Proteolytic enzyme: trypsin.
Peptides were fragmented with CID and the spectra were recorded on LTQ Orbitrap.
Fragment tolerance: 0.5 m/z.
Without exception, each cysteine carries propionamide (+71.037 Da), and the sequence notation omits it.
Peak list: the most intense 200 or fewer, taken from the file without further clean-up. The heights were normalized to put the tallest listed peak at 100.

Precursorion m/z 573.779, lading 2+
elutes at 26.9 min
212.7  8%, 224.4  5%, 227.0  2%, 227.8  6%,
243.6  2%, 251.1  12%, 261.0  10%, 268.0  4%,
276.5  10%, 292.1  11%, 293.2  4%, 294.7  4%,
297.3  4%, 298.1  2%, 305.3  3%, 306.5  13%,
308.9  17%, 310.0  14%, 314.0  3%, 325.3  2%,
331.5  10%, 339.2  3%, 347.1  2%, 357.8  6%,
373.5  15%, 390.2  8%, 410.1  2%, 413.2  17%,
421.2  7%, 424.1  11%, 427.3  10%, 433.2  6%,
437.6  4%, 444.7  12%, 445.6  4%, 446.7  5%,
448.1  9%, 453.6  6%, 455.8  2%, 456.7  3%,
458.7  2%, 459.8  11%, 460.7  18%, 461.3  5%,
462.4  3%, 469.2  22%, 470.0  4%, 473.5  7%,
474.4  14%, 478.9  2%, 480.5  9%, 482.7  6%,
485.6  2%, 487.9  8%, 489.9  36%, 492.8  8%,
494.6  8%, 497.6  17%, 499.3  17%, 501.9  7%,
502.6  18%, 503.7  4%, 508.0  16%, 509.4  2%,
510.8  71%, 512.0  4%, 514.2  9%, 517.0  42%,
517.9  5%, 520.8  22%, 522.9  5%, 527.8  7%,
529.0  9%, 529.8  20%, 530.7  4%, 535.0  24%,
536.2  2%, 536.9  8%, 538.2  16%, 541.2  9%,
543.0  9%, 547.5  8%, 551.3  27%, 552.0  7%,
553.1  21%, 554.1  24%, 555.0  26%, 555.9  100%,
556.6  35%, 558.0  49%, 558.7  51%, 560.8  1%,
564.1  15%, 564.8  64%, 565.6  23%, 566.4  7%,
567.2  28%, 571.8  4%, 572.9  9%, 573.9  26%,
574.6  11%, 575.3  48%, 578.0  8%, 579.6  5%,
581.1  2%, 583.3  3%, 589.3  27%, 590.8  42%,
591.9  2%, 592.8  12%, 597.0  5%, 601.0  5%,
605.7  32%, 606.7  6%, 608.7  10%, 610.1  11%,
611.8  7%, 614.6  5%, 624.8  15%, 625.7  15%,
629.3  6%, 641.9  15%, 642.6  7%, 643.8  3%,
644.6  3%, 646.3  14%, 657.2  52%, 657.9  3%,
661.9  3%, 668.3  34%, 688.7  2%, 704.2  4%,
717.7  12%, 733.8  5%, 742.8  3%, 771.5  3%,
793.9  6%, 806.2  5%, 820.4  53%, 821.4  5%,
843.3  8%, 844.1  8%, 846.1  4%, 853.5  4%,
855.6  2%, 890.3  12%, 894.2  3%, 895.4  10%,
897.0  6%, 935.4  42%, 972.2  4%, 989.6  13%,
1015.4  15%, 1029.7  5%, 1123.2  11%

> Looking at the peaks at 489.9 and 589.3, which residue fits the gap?
The match is valine (V): gap 99.4, residue mass 99.1.

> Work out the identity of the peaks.
564.8 [p-H2O++] | 820.4 [y7] | 657.2 [y6] | 558.0 [y5] | 935.4 [y8] | 517.0 [y9++] | 489.9 [b4] | 589.3 [b5] | 1015.4 [y9-NH3] | 541.2 [y5-NH3] | 821.4 [y7 isotope] | 347.1 [y3]

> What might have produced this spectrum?
NPDYVNPATR
Chance of being right: 0.99

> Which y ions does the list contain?
y3, y5, y6, y7, y8 and y9.

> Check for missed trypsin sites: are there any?
Missed sites: 0.

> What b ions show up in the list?
b4 and b5.